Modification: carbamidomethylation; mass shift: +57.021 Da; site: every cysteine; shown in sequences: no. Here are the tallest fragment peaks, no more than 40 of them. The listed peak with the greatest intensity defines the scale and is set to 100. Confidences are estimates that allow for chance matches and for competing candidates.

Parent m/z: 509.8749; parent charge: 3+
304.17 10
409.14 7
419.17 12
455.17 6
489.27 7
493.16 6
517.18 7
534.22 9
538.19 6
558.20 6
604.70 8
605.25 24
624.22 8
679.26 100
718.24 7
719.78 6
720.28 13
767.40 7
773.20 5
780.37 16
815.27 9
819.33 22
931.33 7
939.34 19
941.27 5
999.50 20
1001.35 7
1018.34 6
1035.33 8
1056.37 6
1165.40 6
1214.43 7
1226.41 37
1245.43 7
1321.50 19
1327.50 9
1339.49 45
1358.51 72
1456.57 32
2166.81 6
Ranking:
1. AVLESVGVDADDER with an iron(III) ion in place of three protons (+52.911 Da) (unlocalised), 90%
Interpreted peaks:
y12 2+ 679.26
y12-H2O 1339.49
y11-H2O 1226.41
y13 1456.57
y5 605.25
y13-NH3 2+ 720.28
y2 304.17
y4 534.22
y4-NH3 517.18
y13-H2O 2+ 719.78
y10 2+ 558.20
y6 773.20

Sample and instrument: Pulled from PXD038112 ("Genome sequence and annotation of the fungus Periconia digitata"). The sample was sourced from Periconia digitata. Conditions of this sample: strain: Y3 (CNCM I-4278); material: mycelium. The digest was prepared with trypsin. Instrument = timsTOF Pro.